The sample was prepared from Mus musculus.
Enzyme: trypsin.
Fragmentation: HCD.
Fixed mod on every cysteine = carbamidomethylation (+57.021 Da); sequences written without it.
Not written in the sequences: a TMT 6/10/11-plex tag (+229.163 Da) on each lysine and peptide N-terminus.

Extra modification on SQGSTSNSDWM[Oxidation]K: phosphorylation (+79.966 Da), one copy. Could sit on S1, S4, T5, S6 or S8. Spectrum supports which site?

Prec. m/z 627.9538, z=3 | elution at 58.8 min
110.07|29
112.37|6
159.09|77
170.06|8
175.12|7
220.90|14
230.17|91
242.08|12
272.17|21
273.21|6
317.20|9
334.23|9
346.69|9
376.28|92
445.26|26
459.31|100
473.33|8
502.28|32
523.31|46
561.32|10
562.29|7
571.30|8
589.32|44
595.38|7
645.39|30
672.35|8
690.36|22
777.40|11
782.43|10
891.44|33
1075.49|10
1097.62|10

Site: S8. Peptide: SQGSTSNS[Phospho]DWM[Oxidation]K. The evidence from b6 at 777.40 and b7 at 891.44 fits S8 and not S6. Compatible with b5 at 690.36, b6 at 777.40 and b7 at 891.44: S8. Not compatible: T5. Evidence: b4 at 589.32, b5 at 690.36 and b7 at 891.44. Fits S8. Does not fit S4.

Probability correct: 0.98
Ion assignments: 376.28: y1 +K, 523.31: y2 +M[Oxidation], 317.20: b1 +S, 445.26: b2 +Q, 502.28: b3 +G, 589.32: b4 +S, 690.36: b5 +T, 777.40: b6 +S, 891.44: b7 +N, 459.31: y2-CH4SO, 645.39: y3-CH4SO, 346.69: y3-NH3++, 571.30: b4-H2O, 672.35: b5-H2O, 1075.49: b9-H3PO4, 561.32: a4, 159.09: W immonium, 230.17: tag ion